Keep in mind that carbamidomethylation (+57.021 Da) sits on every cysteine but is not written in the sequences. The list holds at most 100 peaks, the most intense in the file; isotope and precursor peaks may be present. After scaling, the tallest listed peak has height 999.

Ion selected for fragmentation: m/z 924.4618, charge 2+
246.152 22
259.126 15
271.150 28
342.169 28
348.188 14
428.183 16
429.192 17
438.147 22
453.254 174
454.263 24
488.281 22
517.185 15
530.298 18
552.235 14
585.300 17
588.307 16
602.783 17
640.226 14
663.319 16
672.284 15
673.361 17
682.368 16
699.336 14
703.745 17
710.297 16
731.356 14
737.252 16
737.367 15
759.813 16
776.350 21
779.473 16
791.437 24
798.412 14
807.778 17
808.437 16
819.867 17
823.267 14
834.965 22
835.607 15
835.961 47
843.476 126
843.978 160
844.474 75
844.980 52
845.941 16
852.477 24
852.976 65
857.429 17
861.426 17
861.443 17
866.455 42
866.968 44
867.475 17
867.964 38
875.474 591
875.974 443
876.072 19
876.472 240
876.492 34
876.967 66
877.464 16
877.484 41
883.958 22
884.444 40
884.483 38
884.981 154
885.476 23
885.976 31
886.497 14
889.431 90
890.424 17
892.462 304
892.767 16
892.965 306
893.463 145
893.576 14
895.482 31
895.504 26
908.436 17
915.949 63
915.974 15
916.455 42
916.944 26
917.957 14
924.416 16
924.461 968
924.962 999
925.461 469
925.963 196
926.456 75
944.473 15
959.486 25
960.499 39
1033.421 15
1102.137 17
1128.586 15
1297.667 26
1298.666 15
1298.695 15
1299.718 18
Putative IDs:
1. RNS(+79.97)LPQIPM(+15.99)LNLEAR, 99%
Molecular formula: C75H131N24O26PS
Theoretical neutral mass: 1846.9125 Da
Mass error: -1.9 ppm
Bond coverage: 8 of 14
Precursor neutral mass: 1846.909 Da
Order not fixed by the main ion series: R1-N2, P5-Q6, P8-N11, A14-R15
Interpreted peaks: y2 246.152, y4 488.281, y8 959.486, y11 1297.667, b2 271.150, b3 438.147, b6 776.350, b7 889.431, b12++ 737.367, y5-NH3 585.300, b4-H3PO4 453.254, b7-H3PO4 791.437, a7 861.426, prec-H3PO4++ 875.474, prec-CH4SO++ 892.462, prec-NH3++ 915.949, prec++ 924.461, prec-H3PO4++ M+1 875.974, prec-H3PO4++ M+2 876.472, prec-H3PO4++ M+3 876.967, prec-CH4SO++ M+1 892.965, prec-CH4SO++ M+2 893.463, prec-NH3++ M+1 916.455, prec++ M+1 924.962, prec++ M+2 925.461, prec++ M+3 925.963, y11 M+1 1298.666

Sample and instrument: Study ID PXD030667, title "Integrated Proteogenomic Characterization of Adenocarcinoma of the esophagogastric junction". Species: Homo sapiens. The digest was prepared with trypsin. The mass spectrometer was autoflex.